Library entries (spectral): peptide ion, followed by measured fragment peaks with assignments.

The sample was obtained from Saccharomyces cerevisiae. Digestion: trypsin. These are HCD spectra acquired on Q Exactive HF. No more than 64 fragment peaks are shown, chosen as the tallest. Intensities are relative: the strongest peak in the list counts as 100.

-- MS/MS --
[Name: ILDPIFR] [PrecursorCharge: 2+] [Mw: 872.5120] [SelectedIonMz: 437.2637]
# MZ  abundance  Ion
101.072  15.6
102.055  27.6
110.072  40.3
115.087  17.9
116.017  12.7
120.081  90.1  imm(F)
129.066  13.5
129.103  52.0
130.050  7.1
130.087  6.6
132.102  7.3
133.043  31.1
136.076  35.2
143.118  7.0
145.060  9.3
147.113  13.8
159.076  8.4
159.092  9.4
166.086  13.7
173.129  11.9
175.119  20.5  y1
183.149  90.8
197.128  9.9
199.181  51.5  a2
201.089  9.1
201.124  22.7
211.144  23.2
212.103  16.9
216.098  9.6
227.103  12.4
227.176  12.0  b2
229.125  7.5
233.164  10.4
260.198  14.6
266.138  10.9
266.666  8.3  y4^2
274.650  27.0
292.131  12.2
303.145  42.6
320.172  25.5
322.188  10.9  y2
323.642  7.3
324.226  8.9
332.157  12.5
340.185  11.6
344.137  8.5
346.153  19.8
348.165  9.1
366.181  48.1
372.129  7.4
397.209  9.6
470.335  28.1
502.266  6.9
531.267  37.8
532.327  100.0  y4
548.290  12.6
574.310  9.1
599.331  6.9
600.287  37.7
647.351  23.1  y5
663.304  70.7
691.299  49.9
731.359  8.4
760.437  11.2  y6
Certainty: 95%

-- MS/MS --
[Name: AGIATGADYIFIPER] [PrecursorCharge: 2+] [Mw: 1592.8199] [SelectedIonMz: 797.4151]
# MZ  abundance  Ion
110.072  7.8
120.081  8.0  imm(F)
129.103  6.0
130.086  4.4
136.076  5.8  imm(Y)
143.118  5.1  int GI-CO
145.097  3.9  int AT-CO
147.113  8.7
155.082  6.6  int AT-H2O
166.086  4.2
171.113  4.8  int GI
173.092  12.2  int AT
175.119  28.1  y1
185.128  3.7  int IA
197.129  4.6
201.124  9.9
212.103  6.4  int ATG-H2O
214.155  7.6  a3
227.139  19.8
229.118  7.0
230.114  8.1  int ATG
233.128  4.3
242.150  54.7  b3
244.093  4.9  int GAD
260.197  7.3
268.166  6.4
283.140  8.0
285.192  9.3  a4
298.176  27.2
301.151  11.1  int ATGA
313.187  10.9  b4
325.187  7.8
343.198  4.8  int GIAT
345.141  8.1  int TGAD
368.229  4.8
369.215  4.5
373.280  4.1
384.188  18.9  y3-NH3
386.239  6.0  a5
396.225  7.4  b5-H2O
398.167  4.9
401.214  100.0  y3
407.156  3.9  int GADY
414.238  4.2  b5
453.244  5.7  b6-H2O
508.210  4.0
514.298  25.7  y4
524.283  4.6  b7-H2O
661.367  48.3  y5
774.452  26.0  y6
802.369  3.7  b9-H2O
811.359  4.0
924.445  3.7
937.515  46.9  y7
1052.543  34.6  y8
1096.595  3.7
1108.531  10.3
1123.579  21.9  y9
1180.601  71.9  y10
1183.636  7.0
1221.615  6.4
1281.648  55.2  y11
1334.692  8.1
1352.686  22.9  y12
Certainty: 99%